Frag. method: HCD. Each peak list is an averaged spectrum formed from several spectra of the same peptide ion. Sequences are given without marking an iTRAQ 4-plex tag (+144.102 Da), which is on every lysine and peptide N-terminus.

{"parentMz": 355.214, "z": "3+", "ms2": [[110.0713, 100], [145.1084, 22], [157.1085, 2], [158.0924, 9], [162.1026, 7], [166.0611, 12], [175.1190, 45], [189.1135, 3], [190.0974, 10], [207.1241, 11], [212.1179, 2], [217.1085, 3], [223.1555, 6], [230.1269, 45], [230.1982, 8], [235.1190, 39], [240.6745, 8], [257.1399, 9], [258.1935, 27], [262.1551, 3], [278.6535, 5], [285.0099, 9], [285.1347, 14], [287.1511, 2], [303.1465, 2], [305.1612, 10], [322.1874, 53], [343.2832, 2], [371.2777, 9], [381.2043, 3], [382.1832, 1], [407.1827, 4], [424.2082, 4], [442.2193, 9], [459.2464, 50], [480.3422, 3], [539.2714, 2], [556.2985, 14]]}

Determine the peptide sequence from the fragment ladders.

A neutral mass of 1062.620 Da follows from the precursor at m/z 355.214 with charge 3+.

From a start of water plus a proton (19.018), the y ions read from the C-terminal end:
y1 175.1190: +156.1012 = R
y2 322.1874: +147.0684 = F
y3 459.2464: +137.0590 = H
y4 556.2985: +97.0521 = P
The whole peptide (MH+) lies 507.33 above the last y ion, matching an unassigned stretch

b ions read from the N-terminal end; the starting point is a proton (1.007):
b1 258.1935: +257.1862 = L/I with the terminal +144.10
b2 371.2777: +113.0842 = L/I

Given the precursor mass, the b ion at 371.2777 and the y ion at 556.2985 break bonds that are 137.06 apart: H

For the matched peptide, LLHPHFR, the calculated mass is 1062.621 Da. The masses do not tell L from I, so that choice is not read from the ladders.

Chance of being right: 0.99
Interpreted peaks: 110.0713 is immonium H, 145.1084 is cleaved tag, 157.1085 is y1-H2O, 158.0924 is y1-NH3, 175.1190 is y1, 207.1241 is HP-CO internal, 230.1269 is y3²⁺, 230.1982 is a1, 235.1190 is HP internal, 257.1399 is HF-CO internal, 258.1935 is b1, 278.6535 is y4²⁺, 285.1347 is HF internal, 305.1612 is y2-NH3, 322.1874 is y2, 343.2832 is a2, 371.2777 is b2, 382.1832 is PHF internal, 442.2193 is y3-NH3, 459.2464 is y3, 480.3422 is a3, 539.2714 is y4-NH3, 556.2985 is y4